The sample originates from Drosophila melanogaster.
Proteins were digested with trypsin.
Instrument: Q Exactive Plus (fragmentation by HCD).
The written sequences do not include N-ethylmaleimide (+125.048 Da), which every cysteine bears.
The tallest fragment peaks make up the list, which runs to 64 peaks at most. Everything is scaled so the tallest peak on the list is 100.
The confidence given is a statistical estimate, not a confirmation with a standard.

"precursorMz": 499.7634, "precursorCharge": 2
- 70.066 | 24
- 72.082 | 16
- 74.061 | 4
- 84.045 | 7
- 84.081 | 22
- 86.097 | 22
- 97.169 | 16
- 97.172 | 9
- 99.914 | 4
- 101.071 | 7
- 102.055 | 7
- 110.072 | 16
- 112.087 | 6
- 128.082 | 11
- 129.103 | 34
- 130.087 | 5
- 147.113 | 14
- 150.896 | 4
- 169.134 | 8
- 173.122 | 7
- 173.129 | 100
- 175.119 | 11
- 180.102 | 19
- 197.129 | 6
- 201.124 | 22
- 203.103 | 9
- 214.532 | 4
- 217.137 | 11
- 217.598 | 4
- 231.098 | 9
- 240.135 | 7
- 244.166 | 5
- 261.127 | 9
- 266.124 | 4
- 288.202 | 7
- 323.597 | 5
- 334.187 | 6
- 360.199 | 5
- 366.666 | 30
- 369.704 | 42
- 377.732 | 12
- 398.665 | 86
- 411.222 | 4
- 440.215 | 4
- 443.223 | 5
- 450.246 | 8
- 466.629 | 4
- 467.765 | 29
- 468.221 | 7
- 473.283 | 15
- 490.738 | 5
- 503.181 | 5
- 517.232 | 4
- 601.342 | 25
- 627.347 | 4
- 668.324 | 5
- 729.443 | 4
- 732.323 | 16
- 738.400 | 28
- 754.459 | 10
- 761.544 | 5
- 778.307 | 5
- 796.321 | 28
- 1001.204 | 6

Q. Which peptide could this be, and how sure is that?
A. LM[+15.9949]HQLANR
Reliability: 99%

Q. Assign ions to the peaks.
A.
- imm. Q-NH3, 84.045
- imm. L/I, 86.097
- imm. Q, 101.071
- imm. H, 110.072
- imm. R-NH3, 112.087
- y1, 175.119
- b2-CH4SO, 197.129
- b2, 261.127
- b3-CH4SO, 334.187
- y3, 360.199
- y6++, 369.704
- y7-CH4SO++, 411.222
- y7++, 443.223
- internal HQLA, 450.246
- prec-CH4SO++, 467.765
- y4, 473.283
- y5, 601.342
- y6, 738.400

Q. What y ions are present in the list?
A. y1, y3, y4, y5, y6 and y7.

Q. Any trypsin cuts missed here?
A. Count: 0.

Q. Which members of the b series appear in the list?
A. b2.